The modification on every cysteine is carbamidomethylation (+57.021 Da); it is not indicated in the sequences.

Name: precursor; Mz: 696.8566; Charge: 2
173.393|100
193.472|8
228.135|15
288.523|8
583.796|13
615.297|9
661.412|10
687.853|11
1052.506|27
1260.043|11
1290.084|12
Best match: LNIGTMGHIDHGK - tentative
Measured neutral mass: 1391.699 Da
Peak labels:
228.135 b(2) +LN
1052.506 b(10)
615.297 b(12)-NH3(2+)
687.853 parent-H2O(2+)

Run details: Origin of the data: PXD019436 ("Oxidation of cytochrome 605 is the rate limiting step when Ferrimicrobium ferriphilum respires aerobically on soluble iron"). Sampled organism(s): Ferrimicrobium acidiphilum DSM 19497. Sample details: run type: fraction series; strain: DSM 19497; material: cells; fraction: basic reverse phase fraction 10. Digestion protease: trypsin. Acquisition: HCD on Orbitrap Fusion.